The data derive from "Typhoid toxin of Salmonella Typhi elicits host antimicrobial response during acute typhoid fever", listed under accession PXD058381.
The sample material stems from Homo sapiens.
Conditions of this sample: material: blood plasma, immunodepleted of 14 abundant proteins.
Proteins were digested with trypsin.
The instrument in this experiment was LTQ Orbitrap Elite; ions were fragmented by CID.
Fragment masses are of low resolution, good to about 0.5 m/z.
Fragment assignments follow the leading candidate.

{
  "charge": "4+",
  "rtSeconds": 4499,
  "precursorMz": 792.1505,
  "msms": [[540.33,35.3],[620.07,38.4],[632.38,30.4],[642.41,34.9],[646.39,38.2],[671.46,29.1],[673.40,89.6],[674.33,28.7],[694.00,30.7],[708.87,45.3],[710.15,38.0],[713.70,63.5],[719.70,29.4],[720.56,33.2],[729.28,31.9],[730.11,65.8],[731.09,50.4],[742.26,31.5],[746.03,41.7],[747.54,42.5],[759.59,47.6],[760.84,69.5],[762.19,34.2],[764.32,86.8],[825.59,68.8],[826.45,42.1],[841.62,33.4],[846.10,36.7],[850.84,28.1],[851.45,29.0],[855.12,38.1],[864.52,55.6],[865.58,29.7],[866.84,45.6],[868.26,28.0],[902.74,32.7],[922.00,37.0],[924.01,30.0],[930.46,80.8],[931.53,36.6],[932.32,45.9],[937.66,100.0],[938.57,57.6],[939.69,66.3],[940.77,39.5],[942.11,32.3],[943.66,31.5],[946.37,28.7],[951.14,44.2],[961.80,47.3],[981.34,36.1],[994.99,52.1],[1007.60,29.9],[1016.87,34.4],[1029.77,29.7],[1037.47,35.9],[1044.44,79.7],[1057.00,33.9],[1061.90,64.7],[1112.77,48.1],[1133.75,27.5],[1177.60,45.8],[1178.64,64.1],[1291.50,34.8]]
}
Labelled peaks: 673.40 (y6), 937.66 (y8), 1133.75 (y10), 994.99 (y17++), 1178.64 (b10), 1007.60 (b26+++), 850.84 (y22-H2O+++ or y22-NH3+++), 864.52 (y15++ or b22+++), 674.33 (y6 isotope), 938.57 (y8 isotope)
Leading candidate: RMPITYDN[Ammonia-loss]GFLFIHTDKPVYTPDQSVK
Confidence: unlikely, 35%
Neutral mass: 3164.573 Da